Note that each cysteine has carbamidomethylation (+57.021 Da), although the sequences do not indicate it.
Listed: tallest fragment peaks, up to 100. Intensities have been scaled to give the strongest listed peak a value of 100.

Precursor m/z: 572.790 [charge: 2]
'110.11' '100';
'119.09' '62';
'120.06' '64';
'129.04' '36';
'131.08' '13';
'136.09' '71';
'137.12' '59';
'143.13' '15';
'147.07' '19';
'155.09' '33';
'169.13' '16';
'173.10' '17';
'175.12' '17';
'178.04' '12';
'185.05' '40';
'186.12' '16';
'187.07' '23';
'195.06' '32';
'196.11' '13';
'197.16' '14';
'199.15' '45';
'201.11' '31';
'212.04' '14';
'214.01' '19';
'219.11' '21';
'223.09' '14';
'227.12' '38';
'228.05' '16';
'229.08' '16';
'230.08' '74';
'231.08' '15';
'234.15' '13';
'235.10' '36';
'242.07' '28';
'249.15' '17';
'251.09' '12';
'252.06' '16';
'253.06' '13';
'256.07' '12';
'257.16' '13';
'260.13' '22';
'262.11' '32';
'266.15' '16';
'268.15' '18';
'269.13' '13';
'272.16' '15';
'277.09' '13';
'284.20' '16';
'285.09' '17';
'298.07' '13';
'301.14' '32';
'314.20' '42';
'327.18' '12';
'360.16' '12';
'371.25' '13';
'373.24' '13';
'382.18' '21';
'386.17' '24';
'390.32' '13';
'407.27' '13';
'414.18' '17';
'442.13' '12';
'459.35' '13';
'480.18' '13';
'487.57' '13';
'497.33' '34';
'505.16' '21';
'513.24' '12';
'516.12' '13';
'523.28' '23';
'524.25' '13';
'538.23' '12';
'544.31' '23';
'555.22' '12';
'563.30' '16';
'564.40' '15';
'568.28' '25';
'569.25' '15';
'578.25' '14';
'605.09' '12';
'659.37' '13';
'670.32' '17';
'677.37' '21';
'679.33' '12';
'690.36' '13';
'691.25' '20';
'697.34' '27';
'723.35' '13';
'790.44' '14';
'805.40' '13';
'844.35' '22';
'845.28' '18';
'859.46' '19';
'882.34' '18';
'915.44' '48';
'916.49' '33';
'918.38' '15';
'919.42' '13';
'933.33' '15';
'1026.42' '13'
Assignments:
* 155.09 = y1 +K(+8)
* 268.15 = y2 +L
* 382.18 = y3 +N
* 497.33 = y4 +D
* 568.28 = y5 +A
* 697.34 = y6 +E
* 844.35 = y7 +F
* 915.44 = y8 +A
* 230.08 = b2 +TQ
* 301.14 = b3 +A
* 480.18 = y4-NH3
* 679.33 = y6-H2O
* 212.04 = b2-H2O
* 120.06 = Imm-F
* 916.49 = y8 iso1
Shortlist:
1. TQAFEADNLK(+8)	99%
Chemical formula: C43[13C]6H77N11[15N]2O18; Monoisotopic mass: 1143.5652 Da; Protein: Rho-associated protein kinase 1 (ROCK1, Q13464); Location: 792-801; Taxon: Homo sapiens; Residues whose order the peaks leave open: T1-Q2

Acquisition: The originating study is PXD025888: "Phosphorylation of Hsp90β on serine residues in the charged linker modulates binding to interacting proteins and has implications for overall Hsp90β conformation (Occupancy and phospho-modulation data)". Species of origin: Homo sapiens. The peptides were measured on Orbitrap Fusion. Expect fragment mass errors of up to 0.5 m/z.